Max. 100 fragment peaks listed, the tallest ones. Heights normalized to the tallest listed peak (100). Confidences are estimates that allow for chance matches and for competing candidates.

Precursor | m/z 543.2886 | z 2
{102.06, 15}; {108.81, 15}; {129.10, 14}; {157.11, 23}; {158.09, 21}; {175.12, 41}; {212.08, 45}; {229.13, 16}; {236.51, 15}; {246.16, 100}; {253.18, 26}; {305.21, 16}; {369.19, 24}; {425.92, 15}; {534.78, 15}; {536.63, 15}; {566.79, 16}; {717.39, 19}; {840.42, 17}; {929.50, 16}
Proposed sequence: RPDVTAAEAR
ID confidence: fairly confident, 90%
PTMs: none
Error: +0.1 ppm
Intensity explained: 60%
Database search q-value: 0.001
Neutral mass: 1084.563 Da
Peak annotations:
| m/z | ion |
|---|---|
| 102.06 | immonium E |
| 157.11 | y1-H2O+ |
| 158.09 | y1-NH3+ |
| 175.12 | y1+ |
| 229.13 | y2-NH3+ |
| 246.16 | y2+ |
| 369.19 | b3+ |
| 534.78 | p-NH3++ |
| 717.39 | y7+ |
| 840.42 | b8+ |

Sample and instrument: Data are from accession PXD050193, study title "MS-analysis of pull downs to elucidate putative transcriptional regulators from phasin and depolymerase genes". Sampled organism(s): Cupriavidus necator H16. The proteins underwent trypsin digestion. The data come from Q Exactive HF. Fragments with a clear isotope pattern were recalculated as singly charged ions.